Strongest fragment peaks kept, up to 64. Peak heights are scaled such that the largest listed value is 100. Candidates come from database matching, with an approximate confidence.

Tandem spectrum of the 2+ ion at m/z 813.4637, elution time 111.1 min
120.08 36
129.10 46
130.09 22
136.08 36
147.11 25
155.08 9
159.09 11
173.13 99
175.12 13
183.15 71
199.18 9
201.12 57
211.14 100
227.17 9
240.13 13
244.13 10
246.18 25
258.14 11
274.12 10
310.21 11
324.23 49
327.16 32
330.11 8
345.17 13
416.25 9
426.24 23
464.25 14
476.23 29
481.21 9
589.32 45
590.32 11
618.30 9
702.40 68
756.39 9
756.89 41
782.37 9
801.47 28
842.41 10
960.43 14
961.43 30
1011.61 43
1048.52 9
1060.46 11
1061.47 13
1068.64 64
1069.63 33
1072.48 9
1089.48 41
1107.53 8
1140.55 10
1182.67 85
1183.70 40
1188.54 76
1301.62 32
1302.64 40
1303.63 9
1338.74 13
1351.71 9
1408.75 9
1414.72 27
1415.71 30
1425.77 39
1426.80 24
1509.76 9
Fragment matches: y_1 at 147.11; y_2 at 246.18; y_4 at 476.23; y_5 at 589.32; y_6 at 702.40; y_7 at 801.47; y_9 at 1011.61; y_10 at 1068.64; y_11 at 1182.67; y_13 at 1338.74; y_14 at 1425.77; b_2 at 201.12; b_4 at 345.17; y_1-H2O at 129.10; y_1-NH3 at 130.09; y_14-NH3 at 1408.75; b_4-H2O at 327.16; b_5-H2O at 426.24; a_2 at 173.13; internal GP at 155.08; internal PL-CO at 183.15; internal IL-CO at 199.18; internal PL at 211.14; internal IL at 227.17; internal VSG at 244.13; internal PLV at 310.21
Call: TVSGVNGPLVILDDVK
Estimated probability: 90%
Molecular formula: C72H124N18O24 | Precursor mass error: +5.7 ppm | Explained intensity: 56% | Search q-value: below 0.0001 | Neutral mass: 1624.913 Da

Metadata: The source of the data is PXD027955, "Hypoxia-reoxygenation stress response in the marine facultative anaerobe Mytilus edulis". Species: Mytilus edulis. Proteolysis: trypsin. Instrument = Q Exactive.